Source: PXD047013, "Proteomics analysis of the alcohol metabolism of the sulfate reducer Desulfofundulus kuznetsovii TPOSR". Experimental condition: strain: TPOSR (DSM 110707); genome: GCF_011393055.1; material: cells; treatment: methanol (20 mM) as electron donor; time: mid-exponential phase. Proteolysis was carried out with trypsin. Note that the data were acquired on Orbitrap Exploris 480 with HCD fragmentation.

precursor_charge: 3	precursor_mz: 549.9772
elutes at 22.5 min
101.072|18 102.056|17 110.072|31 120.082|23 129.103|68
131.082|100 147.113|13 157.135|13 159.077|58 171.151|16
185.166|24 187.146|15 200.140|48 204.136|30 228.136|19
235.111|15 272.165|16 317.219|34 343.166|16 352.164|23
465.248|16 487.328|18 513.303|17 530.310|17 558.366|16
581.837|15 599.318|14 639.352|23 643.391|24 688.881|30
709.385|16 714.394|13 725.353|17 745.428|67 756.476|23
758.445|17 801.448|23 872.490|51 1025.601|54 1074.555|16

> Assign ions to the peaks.
147.113 = y1 +K | 204.136 = y2 +G | 317.219 = y3 +I | 487.328 = y5 +AV | 558.366 = y6 +A | 758.445 = y8 +AE | 1025.601 = y11 +PAV | 513.303 = y11(2+) | 581.837 = y12(2+) +H | 639.352 = y13(2+) +D | 688.881 = y14(2+) +V | 745.428 = y15(2+) +L | 159.077 = b2 +SA | 272.165 = b3 +L | 129.103 = y1-H2O | 131.082 = a2 | 343.166 = AEAA internal | 352.164 = VDH internal | 465.248 = LVDH internal | 102.056 = imm(E) | 110.072 = imm(H)

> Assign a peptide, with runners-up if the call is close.
SALVDHPAVAEAAVIGK, 99%

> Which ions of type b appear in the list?
b2 and b3.

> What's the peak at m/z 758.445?
m/z 758.445 is labelled y8, which refers to the last 8 residues (AEAAVIGK), charge 1+.

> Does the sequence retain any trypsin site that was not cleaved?
No.